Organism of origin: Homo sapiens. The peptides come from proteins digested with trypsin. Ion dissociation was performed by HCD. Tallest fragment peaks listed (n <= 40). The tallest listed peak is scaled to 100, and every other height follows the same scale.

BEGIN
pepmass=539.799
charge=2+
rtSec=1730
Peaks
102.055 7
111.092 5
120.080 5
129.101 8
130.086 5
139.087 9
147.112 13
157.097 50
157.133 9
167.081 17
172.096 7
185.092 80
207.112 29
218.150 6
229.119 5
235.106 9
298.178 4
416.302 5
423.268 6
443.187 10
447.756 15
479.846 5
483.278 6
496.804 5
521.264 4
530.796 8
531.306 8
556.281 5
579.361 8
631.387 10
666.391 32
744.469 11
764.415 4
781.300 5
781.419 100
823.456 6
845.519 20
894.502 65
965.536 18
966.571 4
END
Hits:
#1 (ac)-AAIDSYRIK (99%)
Bond coverage: 7 of 8
Neutral mass: 1077.583 Da
Peak annotations:
129.101	y1-H2O
130.086	y1-NH3
147.112	y1
157.097	a2
167.081	b2-H2O
185.092	b2
229.119	internal ID
298.178	b3
416.302	y3
447.756	y7++
483.278	y8++
530.796	parent-H2O++
579.361	y4
666.391	y5
781.419	y6
894.502	y7
965.536	y8